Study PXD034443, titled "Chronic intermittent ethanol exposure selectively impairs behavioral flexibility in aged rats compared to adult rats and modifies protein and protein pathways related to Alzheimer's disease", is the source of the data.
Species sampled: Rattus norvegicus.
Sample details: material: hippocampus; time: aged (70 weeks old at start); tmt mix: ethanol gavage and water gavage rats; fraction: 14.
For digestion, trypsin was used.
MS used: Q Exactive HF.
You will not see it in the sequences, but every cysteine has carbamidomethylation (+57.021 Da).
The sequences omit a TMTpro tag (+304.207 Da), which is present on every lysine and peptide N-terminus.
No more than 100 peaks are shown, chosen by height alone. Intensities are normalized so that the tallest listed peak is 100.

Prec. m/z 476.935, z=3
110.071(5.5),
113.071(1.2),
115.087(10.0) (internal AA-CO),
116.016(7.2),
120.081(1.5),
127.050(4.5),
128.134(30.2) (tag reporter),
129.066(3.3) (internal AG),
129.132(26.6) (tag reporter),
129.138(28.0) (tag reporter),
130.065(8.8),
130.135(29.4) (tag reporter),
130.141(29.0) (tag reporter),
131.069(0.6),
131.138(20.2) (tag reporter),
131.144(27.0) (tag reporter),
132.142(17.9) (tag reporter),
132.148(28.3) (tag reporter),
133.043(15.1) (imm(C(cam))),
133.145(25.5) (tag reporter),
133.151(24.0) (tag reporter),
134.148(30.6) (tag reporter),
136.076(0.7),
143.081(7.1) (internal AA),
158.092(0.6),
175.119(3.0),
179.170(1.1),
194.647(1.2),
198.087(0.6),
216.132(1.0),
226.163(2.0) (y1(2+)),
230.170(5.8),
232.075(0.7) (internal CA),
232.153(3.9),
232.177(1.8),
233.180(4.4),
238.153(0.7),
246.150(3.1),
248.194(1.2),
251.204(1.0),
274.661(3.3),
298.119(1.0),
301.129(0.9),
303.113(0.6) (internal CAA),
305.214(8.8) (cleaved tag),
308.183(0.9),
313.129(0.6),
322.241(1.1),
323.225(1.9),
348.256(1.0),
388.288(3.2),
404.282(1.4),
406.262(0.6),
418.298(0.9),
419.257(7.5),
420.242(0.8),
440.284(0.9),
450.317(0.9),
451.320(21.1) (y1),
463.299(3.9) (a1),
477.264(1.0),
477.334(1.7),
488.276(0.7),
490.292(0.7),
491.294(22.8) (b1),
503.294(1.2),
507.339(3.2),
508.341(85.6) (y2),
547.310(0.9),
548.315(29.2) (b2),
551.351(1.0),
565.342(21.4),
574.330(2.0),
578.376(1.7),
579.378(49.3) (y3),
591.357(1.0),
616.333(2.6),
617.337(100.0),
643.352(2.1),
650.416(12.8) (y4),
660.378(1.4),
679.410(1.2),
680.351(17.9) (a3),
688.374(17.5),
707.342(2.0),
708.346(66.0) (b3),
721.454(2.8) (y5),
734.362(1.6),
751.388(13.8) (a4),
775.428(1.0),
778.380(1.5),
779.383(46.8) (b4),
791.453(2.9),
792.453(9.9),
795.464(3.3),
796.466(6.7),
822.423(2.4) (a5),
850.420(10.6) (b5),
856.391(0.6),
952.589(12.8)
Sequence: WGCAAAGK
How sure: 0.99
Molecular formula: C51[13C]14H103N13[15N]4O16S
Calculated monoisotopic mass: 1427.7841 Da
Matched intensity: 72%
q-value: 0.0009
From protein: Contactin-2 (Cntn2, P22063)
Measured neutral mass: 1427.783 Da
Order taken from the database: none